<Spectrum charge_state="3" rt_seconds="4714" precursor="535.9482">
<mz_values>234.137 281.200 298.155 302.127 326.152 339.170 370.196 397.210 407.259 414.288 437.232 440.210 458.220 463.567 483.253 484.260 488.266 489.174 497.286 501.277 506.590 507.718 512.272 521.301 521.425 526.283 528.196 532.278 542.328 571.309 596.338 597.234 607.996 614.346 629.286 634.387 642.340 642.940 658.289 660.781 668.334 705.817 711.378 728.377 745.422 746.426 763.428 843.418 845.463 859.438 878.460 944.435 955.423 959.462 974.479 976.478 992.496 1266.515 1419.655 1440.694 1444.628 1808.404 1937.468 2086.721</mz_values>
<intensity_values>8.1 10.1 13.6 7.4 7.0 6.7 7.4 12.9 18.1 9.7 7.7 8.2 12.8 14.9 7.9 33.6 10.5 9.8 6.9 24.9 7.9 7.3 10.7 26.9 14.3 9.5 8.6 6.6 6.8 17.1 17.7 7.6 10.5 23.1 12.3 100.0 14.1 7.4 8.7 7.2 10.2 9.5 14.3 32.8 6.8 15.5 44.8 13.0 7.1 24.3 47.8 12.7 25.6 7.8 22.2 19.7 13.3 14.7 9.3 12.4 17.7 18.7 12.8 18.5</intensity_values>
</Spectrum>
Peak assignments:
407.259 y(3)
521.301 y(4)
634.387 y(5)
763.428 y(6)
878.460 y(7)
992.496 y(8)
512.272 y(13)(3+)
614.346 b(6)
728.377 b(7)
843.418 b(8)
745.422 y(6)-H2O
974.479 y(8)-H2O
281.200 b(3)-H2O
397.210 b(4)-NH3
483.253 b(5)-H2O
596.338 b(6)-H2O
955.423 b(9)-NH3
Call: AKVDSLNDEINFLK
Probability correct: 0.90
Elemental formula: C71H116N18O24
Calculated monoisotopic mass: 1604.8410 Da
Precursor error: -11.3 ppm
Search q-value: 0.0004
Source protein: Keratin, type II cytoskeletal 4 (KRT4, P19013)
Position in protein: 260-273
Measured neutral mass: 1604.823 Da
Termini: one end was not made by the enzyme
Residues the ladder does not order: K2-L6, F12-K14

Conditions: The sample was taken from Homo sapiens. Sample details: material: esophageal biopsy. Protease used: trypsin. The peptides were measured on timsTOF Pro 2.